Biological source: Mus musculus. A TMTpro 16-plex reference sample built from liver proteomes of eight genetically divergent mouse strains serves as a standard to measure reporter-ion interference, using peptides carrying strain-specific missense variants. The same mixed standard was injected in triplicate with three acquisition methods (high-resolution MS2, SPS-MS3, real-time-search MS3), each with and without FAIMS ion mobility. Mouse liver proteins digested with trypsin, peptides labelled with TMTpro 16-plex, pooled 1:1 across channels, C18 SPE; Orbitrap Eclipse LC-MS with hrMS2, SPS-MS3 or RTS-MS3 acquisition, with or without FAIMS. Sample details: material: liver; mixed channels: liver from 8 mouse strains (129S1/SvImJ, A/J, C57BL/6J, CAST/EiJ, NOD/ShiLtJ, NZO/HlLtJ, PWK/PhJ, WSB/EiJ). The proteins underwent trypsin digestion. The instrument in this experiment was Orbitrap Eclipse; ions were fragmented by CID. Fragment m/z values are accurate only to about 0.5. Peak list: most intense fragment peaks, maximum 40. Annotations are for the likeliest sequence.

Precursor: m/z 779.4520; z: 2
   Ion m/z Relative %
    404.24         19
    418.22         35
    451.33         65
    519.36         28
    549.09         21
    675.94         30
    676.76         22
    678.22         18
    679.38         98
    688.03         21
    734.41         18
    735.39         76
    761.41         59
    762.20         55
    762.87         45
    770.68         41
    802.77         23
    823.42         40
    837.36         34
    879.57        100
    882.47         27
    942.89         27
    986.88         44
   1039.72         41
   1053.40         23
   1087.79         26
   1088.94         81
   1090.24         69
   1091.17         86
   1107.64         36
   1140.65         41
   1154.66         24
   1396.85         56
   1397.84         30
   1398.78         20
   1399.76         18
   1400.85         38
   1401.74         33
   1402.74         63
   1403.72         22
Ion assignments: [(451.33, "y(1) +K(tmtpro)"), (823.42, "y(5)"), (1140.65, "y(8) +AMD"), (418.22, "b(1) +(tmtpro)-I"), (735.39, "b(4) +AMD"), (882.47, "b(5) +F"), (1107.64, "b(8) +PGA"), (770.68, "p-H2O++")]
Best match: (tmtpro)-IAMDFPGAK(tmtpro), favoured
Neutral mass: 1556.889 Da